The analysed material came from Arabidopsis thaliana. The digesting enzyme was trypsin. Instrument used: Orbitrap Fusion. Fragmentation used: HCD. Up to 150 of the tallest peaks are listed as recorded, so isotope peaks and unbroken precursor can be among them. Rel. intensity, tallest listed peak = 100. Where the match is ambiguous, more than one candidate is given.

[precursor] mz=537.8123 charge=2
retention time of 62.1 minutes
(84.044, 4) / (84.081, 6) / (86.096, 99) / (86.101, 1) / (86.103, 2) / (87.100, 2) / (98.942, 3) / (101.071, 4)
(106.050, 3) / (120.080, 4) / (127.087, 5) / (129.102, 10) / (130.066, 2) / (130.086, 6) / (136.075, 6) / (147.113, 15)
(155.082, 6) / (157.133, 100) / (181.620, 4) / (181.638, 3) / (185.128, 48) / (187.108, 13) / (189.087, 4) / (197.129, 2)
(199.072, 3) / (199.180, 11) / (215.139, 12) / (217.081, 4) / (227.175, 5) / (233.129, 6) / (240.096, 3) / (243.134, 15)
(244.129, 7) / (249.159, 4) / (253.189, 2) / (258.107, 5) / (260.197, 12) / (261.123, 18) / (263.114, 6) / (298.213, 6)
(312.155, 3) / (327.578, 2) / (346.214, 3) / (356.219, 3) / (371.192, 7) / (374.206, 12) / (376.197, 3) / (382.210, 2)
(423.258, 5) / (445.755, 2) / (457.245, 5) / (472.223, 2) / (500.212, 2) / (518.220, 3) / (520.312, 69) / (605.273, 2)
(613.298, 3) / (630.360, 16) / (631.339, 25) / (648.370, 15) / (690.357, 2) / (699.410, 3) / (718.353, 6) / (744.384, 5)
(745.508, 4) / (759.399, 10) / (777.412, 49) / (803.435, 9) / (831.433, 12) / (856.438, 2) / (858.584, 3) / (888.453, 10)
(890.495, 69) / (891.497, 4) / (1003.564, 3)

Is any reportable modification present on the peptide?
Nope.

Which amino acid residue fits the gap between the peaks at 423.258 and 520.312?
The gap amounts to 97.054; the matching residue is proline (P) at residue mass 97.053.

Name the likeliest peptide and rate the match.
ALLEQPYIK (99%)

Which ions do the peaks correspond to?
{"84.044": "imm E-H2O", "84.081": "imm K-NH3", "86.096": "imm L/I", "87.100": "imm L/I M+1", "101.071": "imm Q", "129.102": "y1-H2O", "130.086": "y1-NH3", "136.075": "imm Y", "147.113": "y1", "157.133": "a2", "185.128": "b2", "199.180": "internal LL-CO", "215.139": "internal LE-CO", "227.175": "internal LL", "233.129": "internal PY-CO", "240.096": "internal EQ-H2O", "243.134": "internal LE", "258.107": "internal EQ", "260.197": "y2", "261.123": "internal PY", "298.213": "b3", "356.219": "internal LLE", "371.192": "internal LEQ", "374.206": "internal PYI", "423.258": "y3", "445.755": "y7++", "518.220": "internal EQPY", "520.312": "y4", "631.339": "y5-NH3", "648.370": "y5", "759.399": "y6-H2O", "777.412": "y6", "890.495": "y7", "891.497": "y7 M+1"}

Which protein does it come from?
Polyprotein of EF-Ts, chloroplastic (PETs, Q9SZD6), residues 672 to 680; it is shared, with other genes numbering 1.